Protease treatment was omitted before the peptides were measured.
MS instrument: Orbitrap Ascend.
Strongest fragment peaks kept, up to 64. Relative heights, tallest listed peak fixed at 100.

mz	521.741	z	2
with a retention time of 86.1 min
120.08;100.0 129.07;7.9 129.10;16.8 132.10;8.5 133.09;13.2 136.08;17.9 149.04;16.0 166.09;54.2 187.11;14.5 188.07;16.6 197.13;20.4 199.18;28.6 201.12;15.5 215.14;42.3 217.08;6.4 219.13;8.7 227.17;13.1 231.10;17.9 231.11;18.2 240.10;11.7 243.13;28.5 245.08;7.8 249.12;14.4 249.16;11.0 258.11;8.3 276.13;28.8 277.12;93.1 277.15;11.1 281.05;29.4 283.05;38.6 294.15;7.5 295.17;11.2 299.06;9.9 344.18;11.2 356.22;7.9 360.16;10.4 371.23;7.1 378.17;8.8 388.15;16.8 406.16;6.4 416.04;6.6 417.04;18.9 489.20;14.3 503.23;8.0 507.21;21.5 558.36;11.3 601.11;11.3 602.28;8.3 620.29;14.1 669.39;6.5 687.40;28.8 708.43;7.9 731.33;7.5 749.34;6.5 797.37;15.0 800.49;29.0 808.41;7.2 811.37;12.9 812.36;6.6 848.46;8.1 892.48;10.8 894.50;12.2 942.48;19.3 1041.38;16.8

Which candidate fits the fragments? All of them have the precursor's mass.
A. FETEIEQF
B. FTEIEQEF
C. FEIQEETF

FETEIEQF, listed as A. Counting the matched b and y ions gives 7 for A, 4 for B and 2 for C.

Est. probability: 95%
Peak annotations: 120.08 = F immonium, 277.12 = b2, 166.09 = y1, 276.13 = y2-H2O, 507.21 = b4, 249.12 = a2, 489.20 = b4-H2O, 620.29 = b5, 344.18 = TEI internal, 360.16 = b3-H2O, 378.17 = b3, 602.28 = b5-H2O, 294.15 = y2, 731.33 = b6-H2O, 749.34 = b6, 406.16 = y3-NH3